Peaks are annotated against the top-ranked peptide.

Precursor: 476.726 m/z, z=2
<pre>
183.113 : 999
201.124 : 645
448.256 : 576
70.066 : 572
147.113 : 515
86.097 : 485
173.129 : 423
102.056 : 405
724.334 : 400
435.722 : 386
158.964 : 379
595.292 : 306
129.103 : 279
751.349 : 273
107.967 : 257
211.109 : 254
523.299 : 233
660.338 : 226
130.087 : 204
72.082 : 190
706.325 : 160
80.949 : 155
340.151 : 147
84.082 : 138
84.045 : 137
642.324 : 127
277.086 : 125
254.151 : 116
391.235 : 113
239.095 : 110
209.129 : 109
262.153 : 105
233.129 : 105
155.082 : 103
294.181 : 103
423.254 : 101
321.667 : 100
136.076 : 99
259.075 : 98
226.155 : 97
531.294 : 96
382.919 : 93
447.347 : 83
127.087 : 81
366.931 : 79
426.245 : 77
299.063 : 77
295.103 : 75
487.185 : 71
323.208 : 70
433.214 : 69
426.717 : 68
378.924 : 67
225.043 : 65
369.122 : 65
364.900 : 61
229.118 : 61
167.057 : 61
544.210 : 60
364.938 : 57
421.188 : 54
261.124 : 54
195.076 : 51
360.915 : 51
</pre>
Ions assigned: y1 +K (147.11), y2 +F (294.18), y3 +P (391.24), y4 +G (448.26), y5 +M[+15.9949] (595.29), y6 +E (724.33), b2 +EV (229.12), y1-H2O (129.10), y1-NH3 (130.09), y5-CH4SO (531.29), y6-CH4SO (660.34), y6-H2O (706.33), b2-H2O (211.11), b3-H2O (340.15), b4-H2O (487.19), b5-H2O (544.21), a1 (102.06), a2 (201.12), immonium P (70.07), immonium V (72.08), immonium E-H2O (84.05), immonium K-NH3 (84.08)
Sequence: EVEM[+15.9949]GPFK - firm
Modified residues: oxidation on M4
Elemental formula: C42H65N9O14S
Theoretical neutral mass: 951.4372 Da
Share of listed intensity explained: 47%
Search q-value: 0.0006
Precursor neutral mass: 951.437 Da
Order taken from the database: E1-V2

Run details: organism=Homo sapiens. Experimental condition: strain: HEK293T; material: cells; extract: GST-linear TUBE pulldown, in-gel tryptic digest. Protein cleavage by trypsin. Spectra were acquired by HCD fragmentation; the instrument was Q Exactive.